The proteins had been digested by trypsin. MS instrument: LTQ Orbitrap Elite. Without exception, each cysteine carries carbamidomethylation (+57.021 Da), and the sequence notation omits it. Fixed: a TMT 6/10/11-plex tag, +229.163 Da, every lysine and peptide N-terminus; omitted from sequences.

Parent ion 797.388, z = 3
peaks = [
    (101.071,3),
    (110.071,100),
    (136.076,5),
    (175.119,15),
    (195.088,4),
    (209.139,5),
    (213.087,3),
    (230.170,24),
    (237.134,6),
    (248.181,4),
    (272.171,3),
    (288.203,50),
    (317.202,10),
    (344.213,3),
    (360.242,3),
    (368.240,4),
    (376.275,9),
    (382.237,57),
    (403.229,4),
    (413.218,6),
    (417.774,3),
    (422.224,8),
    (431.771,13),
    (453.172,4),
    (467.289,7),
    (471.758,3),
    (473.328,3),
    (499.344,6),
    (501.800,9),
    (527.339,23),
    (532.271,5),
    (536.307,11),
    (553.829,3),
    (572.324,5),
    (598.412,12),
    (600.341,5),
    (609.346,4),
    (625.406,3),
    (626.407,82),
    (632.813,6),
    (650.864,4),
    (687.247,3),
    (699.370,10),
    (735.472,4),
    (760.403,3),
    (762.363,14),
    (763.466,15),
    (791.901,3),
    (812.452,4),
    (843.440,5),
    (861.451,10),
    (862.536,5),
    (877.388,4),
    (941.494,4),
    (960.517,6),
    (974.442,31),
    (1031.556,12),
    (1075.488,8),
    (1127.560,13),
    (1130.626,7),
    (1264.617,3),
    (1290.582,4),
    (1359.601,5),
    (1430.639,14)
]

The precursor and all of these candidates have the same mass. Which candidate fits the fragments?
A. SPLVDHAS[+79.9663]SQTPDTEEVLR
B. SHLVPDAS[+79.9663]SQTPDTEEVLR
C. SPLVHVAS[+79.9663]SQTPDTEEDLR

Answer: C
Matched b and y fragment ions: 5 for A, 5 for B and 17 for C.

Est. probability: 0.98
Peak assignments: y1 (175.119); y2 (288.203); y3 (403.229); y4 (532.271); y6 (762.363); y7 (877.388); y8 (974.442); y9 (1075.488); y11 (1290.582); b1 (317.202); b3 (527.339); b4 (626.407); b5 (763.466); b5++ (382.237); b6 (862.536); b6++ (431.771); b7++ (467.289); y12-H3PO4 (1359.601); y13-H3PO4 (1430.639); b8-H3PO4++ (501.800); b10-H3PO4++ (609.346); a3 (499.344); a4 (598.412); a5 (735.472); internal VH-CO (209.139); internal PD (213.087); internal VH (237.134); internal PDTEED (687.247); imm Q (101.071); imm H (110.071); cleaved tag (230.170)